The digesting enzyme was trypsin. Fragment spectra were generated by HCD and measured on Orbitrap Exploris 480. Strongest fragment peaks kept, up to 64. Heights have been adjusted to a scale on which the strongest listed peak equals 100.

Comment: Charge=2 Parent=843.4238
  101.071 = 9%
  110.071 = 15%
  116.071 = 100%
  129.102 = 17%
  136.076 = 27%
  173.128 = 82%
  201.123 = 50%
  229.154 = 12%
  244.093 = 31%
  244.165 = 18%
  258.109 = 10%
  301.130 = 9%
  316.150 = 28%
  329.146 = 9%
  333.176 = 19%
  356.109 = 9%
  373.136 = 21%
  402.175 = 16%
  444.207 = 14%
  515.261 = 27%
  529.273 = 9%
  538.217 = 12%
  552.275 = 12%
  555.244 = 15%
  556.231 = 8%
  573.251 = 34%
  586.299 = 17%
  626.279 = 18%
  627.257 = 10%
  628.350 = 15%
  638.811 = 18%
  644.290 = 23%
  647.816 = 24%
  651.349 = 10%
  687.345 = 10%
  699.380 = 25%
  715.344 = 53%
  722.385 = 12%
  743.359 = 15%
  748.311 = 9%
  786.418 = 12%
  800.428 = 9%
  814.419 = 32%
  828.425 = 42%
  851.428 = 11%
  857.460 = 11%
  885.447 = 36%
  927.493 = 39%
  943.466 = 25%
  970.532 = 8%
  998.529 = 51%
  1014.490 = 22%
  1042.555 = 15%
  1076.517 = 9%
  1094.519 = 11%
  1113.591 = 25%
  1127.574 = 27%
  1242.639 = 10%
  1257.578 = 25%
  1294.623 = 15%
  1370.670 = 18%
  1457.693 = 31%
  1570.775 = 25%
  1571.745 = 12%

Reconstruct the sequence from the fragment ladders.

The precursor at m/z 843.4238 with charge 2+ has a neutral mass of 1684.833 Da.

y ladder, read from the C-terminal end, beginning with water plus a proton (19.018):
y1 116.071: +97.053 = P
y2 229.154: +113.083 = L/I
y4 529.273: +300.119 = a gap consistent with H + Y, or N + W
y? 1042.555: +513.282 = a gap of unknown composition
y? 1113.591: +71.036 = A
y? 1242.639: +129.048 = E
Between the last y ion and the whole peptide (MH+): 443.20 = a gap of unknown composition

Starting from a proton (1.007), the b series reads from the N-terminus:
b2 201.123: +200.116 = a gap consistent with L/I + S, or T + V
b3 316.150: +115.027 = D
b4 444.207: +128.057 = Q
b5 573.251: +129.044 = E
b6 644.290: +71.039 = A
b7 743.359: +99.069 = V
b? 1294.623: +551.264 = a gap of unknown composition
b? 1457.693: +163.070 = Y
b? 1570.775: +113.082 = L/I
The whole peptide (MH+ - H2O) lies 97.05 above the last b ion, matching P

From b 743.359, y 529.273 and the neutral mass: 414.22 = a gap of unknown composition
From b 1294.623, y 529.273 and the neutral mass: 137.05 = H

Together the steps give <gap 200.116>DQEAV<gap 414.22>HYLP, with each open stretch written as its mass. L stands for leucine or isoleucine, which have the same mass.

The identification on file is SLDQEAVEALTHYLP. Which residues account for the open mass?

200.116 Da is SL, whose residues add up to 200.116.
414.22 Da is EALT, whose residues add up to 414.211.
The peptide's calculated mass is 1684.831 Da.

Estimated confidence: 99%
Peak identities: y1 = 116.071; y2 = 229.154; y4 = 529.273; y9 = 1042.555; y10 = 1113.591; y11 = 1242.639; b2 = 201.123; b3 = 316.150; b4 = 444.207; b5 = 573.251; b6 = 644.290; b7 = 743.359; b12 = 1294.623; b12 2+ = 647.816; b13 = 1457.693; b14 = 1570.775; b5-H2O = 555.244; b5-NH3 = 556.231; b6-H2O = 626.279; b6-NH3 = 627.257; b12-H2O 2+ = 638.811; a2 = 173.128; int(DQ) = 244.093; int(QE) = 258.109; int(HY) = 301.130; int(QEA) = 329.146; int(DQE) = 373.136; int(THY) = 402.175; int(LTHY) = 515.261; Imm-Q = 101.071; Imm-H = 110.071; Imm-Y = 136.076